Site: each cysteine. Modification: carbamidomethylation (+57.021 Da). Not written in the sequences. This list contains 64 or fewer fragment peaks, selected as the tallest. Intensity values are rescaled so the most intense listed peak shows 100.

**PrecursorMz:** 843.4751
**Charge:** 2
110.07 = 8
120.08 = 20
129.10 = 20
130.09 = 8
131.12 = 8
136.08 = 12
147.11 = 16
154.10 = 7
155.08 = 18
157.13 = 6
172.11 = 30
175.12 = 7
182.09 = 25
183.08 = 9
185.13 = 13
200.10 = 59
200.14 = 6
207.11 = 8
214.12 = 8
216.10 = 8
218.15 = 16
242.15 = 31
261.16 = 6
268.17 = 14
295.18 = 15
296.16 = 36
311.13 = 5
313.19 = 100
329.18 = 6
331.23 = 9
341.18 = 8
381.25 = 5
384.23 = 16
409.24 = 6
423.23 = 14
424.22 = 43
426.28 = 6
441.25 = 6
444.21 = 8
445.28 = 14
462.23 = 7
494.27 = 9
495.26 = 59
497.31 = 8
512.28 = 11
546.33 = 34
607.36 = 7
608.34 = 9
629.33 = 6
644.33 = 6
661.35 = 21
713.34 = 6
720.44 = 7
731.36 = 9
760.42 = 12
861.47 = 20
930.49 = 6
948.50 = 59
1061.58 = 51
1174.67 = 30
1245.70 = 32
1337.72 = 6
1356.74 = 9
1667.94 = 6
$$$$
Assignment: QALQALLSTVDTNLAK
Estimated confidence: firm, 99%
Also possible: n/a
Molecular formula: C73H128N20O25
Theoretical neutral mass: 1684.9359 Da
Explained intensity: 82%
Cleavages seen: 14 of 15
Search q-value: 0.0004
Precursor neutral mass: 1684.936 Da
Order not shown by the fragments: Q1-A2
Fragment matches:
  129.10 y1-H2O
  130.09 y1-NH3
  147.11 y1
  157.13 internal AL-CO
  172.11 a2
  182.09 b2-H2O
  183.08 b2-NH3
  185.13 internal AL
  200.10 b2
  200.14 y2-H2O
  216.10 internal TN
  218.15 y2
  242.15 internal LQ
  295.18 b3-H2O
  296.16 b3-NH3
  313.19 b3
  329.18 internal TNL
  331.23 y3
  384.23 internal ALQA
  423.23 b4-H2O
  424.22 b4-NH3
  441.25 b4
  444.21 internal DTNL
  445.28 y4
  494.27 b5-H2O
  495.26 b5-NH3
  512.28 b5
  546.33 y5
  607.36 b6-H2O
  608.34 b6-NH3
  644.33 y6-NH3
  661.35 y6
  720.44 b7-H2O
  760.42 y7
  861.47 y8
  930.49 y9-H2O
  948.50 y9
  1061.58 y10
  1174.67 y11
  1245.70 y12
  1356.74 y13-NH3

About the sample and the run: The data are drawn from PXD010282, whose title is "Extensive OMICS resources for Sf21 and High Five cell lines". The study's record names Spodoptera frugiperda and Trichoplusia ni. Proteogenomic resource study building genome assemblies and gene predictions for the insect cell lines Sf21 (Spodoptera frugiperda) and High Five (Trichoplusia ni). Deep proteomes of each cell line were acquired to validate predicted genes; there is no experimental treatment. The digest was prepared with trypsin. Fragment peaks have been charge-reduced to 1+ wherever their charge could be determined.